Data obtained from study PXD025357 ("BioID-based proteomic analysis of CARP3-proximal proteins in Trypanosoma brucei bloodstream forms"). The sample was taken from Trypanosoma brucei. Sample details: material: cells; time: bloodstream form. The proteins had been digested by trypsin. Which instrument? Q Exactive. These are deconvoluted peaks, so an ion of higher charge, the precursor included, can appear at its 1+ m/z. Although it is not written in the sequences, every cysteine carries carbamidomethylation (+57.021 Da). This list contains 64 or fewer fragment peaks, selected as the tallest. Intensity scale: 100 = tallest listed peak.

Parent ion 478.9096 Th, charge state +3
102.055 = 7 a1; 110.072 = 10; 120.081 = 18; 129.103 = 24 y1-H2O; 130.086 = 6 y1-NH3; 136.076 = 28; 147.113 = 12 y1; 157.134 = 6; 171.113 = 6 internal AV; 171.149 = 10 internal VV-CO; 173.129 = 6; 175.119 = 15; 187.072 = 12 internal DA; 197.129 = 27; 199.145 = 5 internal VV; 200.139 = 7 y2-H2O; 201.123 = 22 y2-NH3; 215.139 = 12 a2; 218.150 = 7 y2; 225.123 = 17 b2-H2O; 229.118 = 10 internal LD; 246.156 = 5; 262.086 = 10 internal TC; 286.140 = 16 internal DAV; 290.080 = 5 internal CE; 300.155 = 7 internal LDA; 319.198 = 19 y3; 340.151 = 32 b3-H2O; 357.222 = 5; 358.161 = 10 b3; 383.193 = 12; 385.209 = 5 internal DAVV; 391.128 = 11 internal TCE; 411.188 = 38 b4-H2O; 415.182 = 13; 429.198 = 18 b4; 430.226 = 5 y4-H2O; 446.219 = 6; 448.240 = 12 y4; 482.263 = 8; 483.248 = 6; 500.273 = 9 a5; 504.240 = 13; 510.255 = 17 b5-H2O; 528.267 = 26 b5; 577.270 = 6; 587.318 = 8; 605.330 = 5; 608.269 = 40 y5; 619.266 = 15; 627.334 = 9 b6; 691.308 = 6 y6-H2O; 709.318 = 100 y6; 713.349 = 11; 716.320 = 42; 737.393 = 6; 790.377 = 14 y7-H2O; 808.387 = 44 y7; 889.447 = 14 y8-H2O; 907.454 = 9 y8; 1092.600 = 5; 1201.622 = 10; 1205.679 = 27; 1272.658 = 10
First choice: ELDAVVVTCETAK
ID confidence: 99%
Could also be: none found
Matched intensity: 66%
Cleavages seen: 10 of 12
From protein: Sodium stibogluconate resistance protein (Tb07.27E10.660, Q57ZF5)
Position in protein: 248-260
Species: Trypanosoma brucei
Stretches of unproven order: E1-D3